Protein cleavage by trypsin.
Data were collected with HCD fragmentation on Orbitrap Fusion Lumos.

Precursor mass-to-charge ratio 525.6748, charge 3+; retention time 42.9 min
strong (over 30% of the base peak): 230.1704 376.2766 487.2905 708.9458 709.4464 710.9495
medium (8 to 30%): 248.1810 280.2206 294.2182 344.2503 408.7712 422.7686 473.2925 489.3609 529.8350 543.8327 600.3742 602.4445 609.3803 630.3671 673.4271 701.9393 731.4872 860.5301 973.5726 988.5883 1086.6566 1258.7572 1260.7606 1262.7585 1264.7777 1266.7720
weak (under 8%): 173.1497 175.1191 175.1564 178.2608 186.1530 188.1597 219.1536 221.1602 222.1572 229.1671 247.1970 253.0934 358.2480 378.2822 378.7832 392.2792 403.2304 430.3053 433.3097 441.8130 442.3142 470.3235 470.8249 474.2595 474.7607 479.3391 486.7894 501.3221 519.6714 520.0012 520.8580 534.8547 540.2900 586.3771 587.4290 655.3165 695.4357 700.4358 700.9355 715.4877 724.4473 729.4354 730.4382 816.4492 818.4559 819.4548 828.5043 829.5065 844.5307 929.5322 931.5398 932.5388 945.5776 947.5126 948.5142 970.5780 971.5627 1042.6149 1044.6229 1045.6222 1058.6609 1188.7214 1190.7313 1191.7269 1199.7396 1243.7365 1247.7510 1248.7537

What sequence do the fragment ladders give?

A precursor at m/z 525.6748 with charge 3+ means a neutral mass of 1574.003 Da.

y series, read from the C-terminus, starting from water plus a proton (19.018):
y1 376.2766: +357.2588 = K(+229.16)
y2 489.3609: +113.0843 = L/I
y3 602.4445: +113.0836 = L/I
y4 731.4872: +129.0427 = E
y5 860.5301: +129.0429 = E
y6 988.5883: +128.0582 = Q
Subtract the last y ion from the whole peptide (MH+): 586.42 = K(+229.16) with the terminal +229.16

b series | from N-terminus | start H+ (1.007):
b1 587.4290: +586.4217 = K(+229.16) with the terminal +229.16
b2 715.4877: +128.0587 = Q
b3 844.5307: +129.0430 = E
b4 973.5726: +129.0419 = E
b5 1086.6566: +113.0840 = L/I
b6 1199.7396: +113.0830 = L/I
The last b ion falls 357.26 short of MH+ minus water, which corresponds to K(+229.16)

Assigned peptide (tmt)-K(tmt)QEELLK(tmt), theoretical mass 1574.001 Da. The steps do not tell L from I, so the letters chosen there are not shown by the ladders.

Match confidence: fairly confident
Close rivals: (tmt)-K(tmt)QEEILK(tmt) (doubtful)
Assigned peaks, taking the likeliest candidate:
tag ion	230.1704
b4++	487.2905
y1	376.2766
b5++	543.8327
y2	489.3609
b3++	422.7686
y3	602.4445
y4	731.4872
b6++	600.3742
y6	988.5883
b4	973.5726
y5	860.5301
b1++	294.2182
b5	1086.6566
prec-NH3+++	520.0012
prec-H2O+++	519.6714
b1	587.4290
b2++	358.2480
b6	1199.7396
a5	1058.6609
b3	844.5307
y6-H2O	970.5780
y6-NH3	971.5627
a4	945.5776
b2	715.4877